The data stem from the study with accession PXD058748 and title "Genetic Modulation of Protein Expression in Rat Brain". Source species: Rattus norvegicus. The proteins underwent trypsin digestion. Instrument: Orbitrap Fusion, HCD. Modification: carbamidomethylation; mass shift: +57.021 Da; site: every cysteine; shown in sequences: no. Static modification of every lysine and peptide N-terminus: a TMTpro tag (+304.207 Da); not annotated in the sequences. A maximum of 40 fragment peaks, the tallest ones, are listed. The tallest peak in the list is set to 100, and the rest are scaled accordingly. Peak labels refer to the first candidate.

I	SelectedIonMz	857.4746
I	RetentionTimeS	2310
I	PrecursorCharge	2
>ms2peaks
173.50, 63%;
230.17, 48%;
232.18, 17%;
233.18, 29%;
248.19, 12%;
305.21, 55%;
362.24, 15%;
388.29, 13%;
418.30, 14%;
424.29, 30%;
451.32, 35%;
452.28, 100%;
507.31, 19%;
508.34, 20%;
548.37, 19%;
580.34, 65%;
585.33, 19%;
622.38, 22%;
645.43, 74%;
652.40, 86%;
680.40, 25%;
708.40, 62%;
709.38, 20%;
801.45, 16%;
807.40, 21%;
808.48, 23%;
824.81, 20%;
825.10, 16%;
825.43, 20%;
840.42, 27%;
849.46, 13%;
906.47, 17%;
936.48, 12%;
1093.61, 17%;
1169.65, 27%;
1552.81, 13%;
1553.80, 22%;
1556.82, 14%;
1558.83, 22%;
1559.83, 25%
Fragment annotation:
451.32	y_1
508.34	y_2
622.38	y_3
808.48	y_5
1093.61	y_8
362.24	b_1
807.40	b_5
906.47	b_6
305.21	intact tag
Sequences that fit:
1. GCVGEVSVNGK [90%]
Mods: only the fixed ones
Molecular formula: C60[13C]14H126N16[15N]4O23S
Mass error: -1.8 ppm
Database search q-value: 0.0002
Measured neutral mass: 1712.935 Da
Order not shown by the fragments: C2-V3, G4-E5, S7-V8